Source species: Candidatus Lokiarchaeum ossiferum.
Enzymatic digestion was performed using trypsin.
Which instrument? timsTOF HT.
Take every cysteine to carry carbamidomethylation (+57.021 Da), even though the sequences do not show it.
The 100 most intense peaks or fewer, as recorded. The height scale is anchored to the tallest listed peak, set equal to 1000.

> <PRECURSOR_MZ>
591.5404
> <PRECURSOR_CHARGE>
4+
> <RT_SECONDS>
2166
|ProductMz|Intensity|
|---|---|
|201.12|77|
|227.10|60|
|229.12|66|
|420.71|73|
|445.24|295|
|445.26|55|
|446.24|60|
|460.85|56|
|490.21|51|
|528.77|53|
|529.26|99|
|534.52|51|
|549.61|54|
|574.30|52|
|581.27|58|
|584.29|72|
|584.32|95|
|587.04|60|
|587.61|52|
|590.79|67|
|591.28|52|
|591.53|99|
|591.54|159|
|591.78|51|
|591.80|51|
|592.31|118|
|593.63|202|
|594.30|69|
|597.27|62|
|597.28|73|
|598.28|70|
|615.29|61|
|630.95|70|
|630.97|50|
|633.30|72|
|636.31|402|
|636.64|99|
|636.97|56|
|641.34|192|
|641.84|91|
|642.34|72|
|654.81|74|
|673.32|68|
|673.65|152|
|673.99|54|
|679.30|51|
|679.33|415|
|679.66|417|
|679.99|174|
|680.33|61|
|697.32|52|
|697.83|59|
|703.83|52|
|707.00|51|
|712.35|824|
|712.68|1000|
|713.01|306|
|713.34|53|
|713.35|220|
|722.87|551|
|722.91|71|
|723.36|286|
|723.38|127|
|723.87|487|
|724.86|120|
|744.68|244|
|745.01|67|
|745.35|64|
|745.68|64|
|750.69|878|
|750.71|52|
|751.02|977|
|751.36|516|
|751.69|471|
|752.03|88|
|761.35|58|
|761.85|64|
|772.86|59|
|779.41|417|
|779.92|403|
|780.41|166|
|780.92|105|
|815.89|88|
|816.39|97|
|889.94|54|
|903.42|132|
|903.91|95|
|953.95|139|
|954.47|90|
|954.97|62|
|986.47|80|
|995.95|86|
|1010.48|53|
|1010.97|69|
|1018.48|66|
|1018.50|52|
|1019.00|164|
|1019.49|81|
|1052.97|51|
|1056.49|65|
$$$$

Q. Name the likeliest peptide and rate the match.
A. IDVEEALRENHAEQHFPSNK
Match probability: 0.99

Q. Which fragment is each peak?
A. 445.24 -> y4, 986.47 -> y8, 529.26 -> y9^2 +A, 654.81 -> y11^2 +NH, 953.95 -> y16^2, 636.31 -> y16^3, 1018.48 -> y17^2 +E, 679.33 -> y17^3, 712.35 -> y18^3 +V, 750.69 -> y19^3 +D, 229.12 -> b2 +ID, 574.30 -> y5-H2O, 587.04 -> p-H2O^4, 591.54 -> p^4, 446.24 -> y4 iso1, 591.80 -> p^4 iso1, 636.64 -> y16^3 iso1, 679.66 -> y17^3 iso1, 679.99 -> y17^3 iso2, 680.33 -> y17^3 iso3, 712.68 -> y18^3 iso1, 713.01 -> y18^3 iso2, 713.35 -> y18^3 iso3, 751.02 -> y19^3 iso1, 751.36 -> y19^3 iso2, 751.69 -> y19^3 iso3

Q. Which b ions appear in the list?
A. b2.

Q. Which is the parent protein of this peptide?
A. Dihydromethanophenazine:CoB--CoM heterodisulfide reductase subunit D (NEF87_004857, A0ABY6HYH4), residues 447 to 466.

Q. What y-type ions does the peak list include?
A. y4, y8, y9, y11, y16, y17, y18 and y19.

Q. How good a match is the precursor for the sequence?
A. That is an error of +1.0 ppm, since the calculated m/z is 591.5398.